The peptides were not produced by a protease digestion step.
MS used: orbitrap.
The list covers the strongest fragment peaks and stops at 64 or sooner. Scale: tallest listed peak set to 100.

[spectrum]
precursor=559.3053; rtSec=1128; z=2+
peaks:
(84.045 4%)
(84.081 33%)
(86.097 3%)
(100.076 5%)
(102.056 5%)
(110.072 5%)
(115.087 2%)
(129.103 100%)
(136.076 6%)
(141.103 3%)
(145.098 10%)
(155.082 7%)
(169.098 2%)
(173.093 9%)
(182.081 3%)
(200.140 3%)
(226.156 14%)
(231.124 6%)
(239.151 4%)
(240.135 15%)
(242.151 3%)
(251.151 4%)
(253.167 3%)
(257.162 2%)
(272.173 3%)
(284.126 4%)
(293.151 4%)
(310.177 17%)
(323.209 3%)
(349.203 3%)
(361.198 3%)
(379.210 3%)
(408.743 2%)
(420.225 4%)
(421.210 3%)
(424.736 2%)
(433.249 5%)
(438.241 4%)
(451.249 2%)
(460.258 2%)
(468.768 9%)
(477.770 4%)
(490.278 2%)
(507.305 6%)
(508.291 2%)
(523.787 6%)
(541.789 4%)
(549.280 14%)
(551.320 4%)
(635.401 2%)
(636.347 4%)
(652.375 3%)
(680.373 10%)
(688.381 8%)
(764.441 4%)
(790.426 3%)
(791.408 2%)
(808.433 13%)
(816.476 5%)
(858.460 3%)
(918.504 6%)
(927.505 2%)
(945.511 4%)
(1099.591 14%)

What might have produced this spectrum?
ATEKHLQKY
Estimated confidence: 99%

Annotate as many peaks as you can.
84.08 immonium K-NH3; 310.18 y2; 549.28 b5-H2O; 808.43 b7; 680.37 b6; 145.10 a2; 468.77 b8²⁺; 173.09 b2; 688.38 y5; 155.08 b2-H2O; 523.79 y8²⁺; 136.08 immonium Y; 507.31 internal KHLQ; 110.07 immonium H; 816.48 y6; 102.06 immonium E; 284.13 b3-H2O; 551.32 y4; 293.15 y2-NH3; 945.51 y7; 84.05 immonium E-H2O; 438.24 y3; 420.23 y3-H2O; 790.43 b7-H2O; 421.21 y3-NH3; 182.08 y1; 652.38 a6; 379.21 internal HLQ; 86.10 immonium L/I; 927.51 y7-H2O; 791.41 b7-NH3; 508.29 internal EKHL; 460.26 b8-NH3²⁺; 408.74 y6²⁺